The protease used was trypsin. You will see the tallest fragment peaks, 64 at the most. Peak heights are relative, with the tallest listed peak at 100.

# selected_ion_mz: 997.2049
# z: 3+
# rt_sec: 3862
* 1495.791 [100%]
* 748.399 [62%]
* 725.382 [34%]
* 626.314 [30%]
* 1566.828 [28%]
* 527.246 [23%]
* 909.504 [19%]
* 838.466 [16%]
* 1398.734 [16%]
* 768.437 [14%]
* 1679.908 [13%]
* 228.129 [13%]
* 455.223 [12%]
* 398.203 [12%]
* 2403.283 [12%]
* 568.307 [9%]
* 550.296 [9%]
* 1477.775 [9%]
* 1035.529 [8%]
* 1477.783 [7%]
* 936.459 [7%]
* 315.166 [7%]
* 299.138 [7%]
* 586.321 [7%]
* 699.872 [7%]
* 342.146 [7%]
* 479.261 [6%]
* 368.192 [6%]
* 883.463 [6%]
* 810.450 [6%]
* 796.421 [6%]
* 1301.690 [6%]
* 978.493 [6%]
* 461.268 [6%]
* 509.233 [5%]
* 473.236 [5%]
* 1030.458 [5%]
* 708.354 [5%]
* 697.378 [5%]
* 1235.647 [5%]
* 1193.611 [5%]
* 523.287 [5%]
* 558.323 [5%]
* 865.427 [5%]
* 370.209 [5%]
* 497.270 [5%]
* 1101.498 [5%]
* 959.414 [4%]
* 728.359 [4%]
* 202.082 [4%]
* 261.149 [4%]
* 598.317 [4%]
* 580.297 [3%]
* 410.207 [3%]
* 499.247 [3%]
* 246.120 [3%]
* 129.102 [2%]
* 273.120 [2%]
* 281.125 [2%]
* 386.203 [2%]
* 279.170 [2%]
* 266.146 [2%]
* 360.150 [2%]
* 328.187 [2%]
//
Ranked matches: {"LNSASIPSNVEVVIAPPAAYLDHAVSLNK": 0.90}
Modified residues: none
Theoretical neutral mass: 2988.5920 Da
Error: +0.3 ppm
Bonds covered: 12 of 28
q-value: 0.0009
Observed mass: 2988.593 Da
Peak labels: 1495.791 -> y14; 748.399 -> y14++; 626.314 -> internal PSNVEV; 1566.828 -> y15; 527.246 -> internal PSNVE; 1398.734 -> y13; 768.437 -> y7; 1679.908 -> y16; 455.223 -> b5-H2O; 398.203 -> internal PSNV; 568.307 -> b6-H2O; 1477.783 -> b15-NH3; 315.166 -> b3; 586.321 -> b6; 699.872 -> y13++; 368.192 -> b4-H2O; 883.463 -> y8; 1301.690 -> y12; 461.268 -> y4; 473.236 -> b5; 1193.611 -> b12-H2O; 558.323 -> a6; 202.082 -> internal NS; 129.102 -> y1-H2O; 273.120 -> internal NSA; 386.203 -> b4; 360.150 -> internal NSAS; 328.187 -> internal VEV